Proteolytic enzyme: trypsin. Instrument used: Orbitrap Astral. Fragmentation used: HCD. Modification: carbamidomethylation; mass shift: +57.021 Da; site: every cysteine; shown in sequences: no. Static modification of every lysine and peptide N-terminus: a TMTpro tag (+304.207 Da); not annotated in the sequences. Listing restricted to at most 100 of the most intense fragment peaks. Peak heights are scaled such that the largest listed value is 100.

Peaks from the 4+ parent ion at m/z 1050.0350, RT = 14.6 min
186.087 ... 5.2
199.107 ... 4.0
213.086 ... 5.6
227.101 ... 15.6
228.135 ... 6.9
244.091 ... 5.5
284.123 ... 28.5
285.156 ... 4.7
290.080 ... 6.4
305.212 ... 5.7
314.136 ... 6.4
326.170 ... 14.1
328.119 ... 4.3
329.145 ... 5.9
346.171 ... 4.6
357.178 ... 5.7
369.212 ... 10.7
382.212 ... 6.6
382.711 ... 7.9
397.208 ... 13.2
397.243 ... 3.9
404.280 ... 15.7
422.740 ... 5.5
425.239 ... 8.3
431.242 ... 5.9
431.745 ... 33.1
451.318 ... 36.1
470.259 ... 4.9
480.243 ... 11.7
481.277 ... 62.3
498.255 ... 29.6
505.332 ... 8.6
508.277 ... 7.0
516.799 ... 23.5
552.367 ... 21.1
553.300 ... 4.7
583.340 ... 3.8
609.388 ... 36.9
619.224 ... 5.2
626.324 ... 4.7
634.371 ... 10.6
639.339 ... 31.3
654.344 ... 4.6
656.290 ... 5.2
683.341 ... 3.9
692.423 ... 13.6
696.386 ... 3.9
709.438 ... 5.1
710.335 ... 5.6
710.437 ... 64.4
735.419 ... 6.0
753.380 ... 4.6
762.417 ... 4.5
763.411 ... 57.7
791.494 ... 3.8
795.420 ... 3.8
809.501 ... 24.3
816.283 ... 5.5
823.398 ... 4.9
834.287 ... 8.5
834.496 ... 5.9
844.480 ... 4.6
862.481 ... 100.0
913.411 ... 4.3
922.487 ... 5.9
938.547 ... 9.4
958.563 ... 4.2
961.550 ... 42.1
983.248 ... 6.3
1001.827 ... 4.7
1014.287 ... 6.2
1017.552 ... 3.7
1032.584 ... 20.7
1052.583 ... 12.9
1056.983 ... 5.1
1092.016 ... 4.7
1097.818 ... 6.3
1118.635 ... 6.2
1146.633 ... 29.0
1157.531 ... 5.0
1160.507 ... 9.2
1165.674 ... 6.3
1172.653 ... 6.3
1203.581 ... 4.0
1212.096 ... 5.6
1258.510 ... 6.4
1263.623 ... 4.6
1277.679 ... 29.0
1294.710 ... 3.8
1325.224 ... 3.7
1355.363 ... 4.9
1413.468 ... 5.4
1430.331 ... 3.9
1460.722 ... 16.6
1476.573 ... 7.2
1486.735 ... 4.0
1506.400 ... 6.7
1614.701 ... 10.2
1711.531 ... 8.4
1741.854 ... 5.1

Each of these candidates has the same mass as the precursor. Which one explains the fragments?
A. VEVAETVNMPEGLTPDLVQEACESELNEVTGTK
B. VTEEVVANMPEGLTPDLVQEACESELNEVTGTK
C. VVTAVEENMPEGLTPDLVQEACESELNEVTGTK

B fits best. Totals of matched b and y ions: 17 for A, 22 for B and 17 for C.

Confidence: 99%
Labelled peaks: 451.318 (y1), 552.367 (y2), 609.388 (y3), 710.437 (y4), 809.501 (y5), 938.547 (y6), 1052.583 (y7), 1165.674 (y8), 583.340 (y8++), 1294.710 (y9), 1741.854 (y13), 1212.096 (y19++), 1460.722 (y24++), 404.280 (b1), 505.332 (b2), 634.371 (b3), 763.411 (b4), 862.481 (b5), 961.550 (b6), 1032.584 (b7), 1146.633 (b8), 1277.679 (b9), 692.423 (y4-H2O), 791.494 (y5-H2O), 639.339 (y9-NH3++), 1203.581 (y19-NH3++), 844.480 (b5-H2O), 1486.735 (b11-NH3), 735.419 (a4), 1118.635 (a8), 186.087 (int AN), 199.107 (int TP), 213.086 (int PD), 227.101 (int PE), 228.135 (int VQ), 244.091 (int NE), 284.123 (int PEG), 285.156 (int VAN), 290.080 (int CE), 314.136 (int TPD), 326.170 (int PDL), 329.145 (int QEA), 357.178 (int VQE), 369.212 (int GLTP), 397.208 (int PEGL), 425.239 (int PDLV), 470.259 (int LVQE), 498.255 (int PEGLT), 553.300 (int PDLVQ), 305.212 (cleaved tag)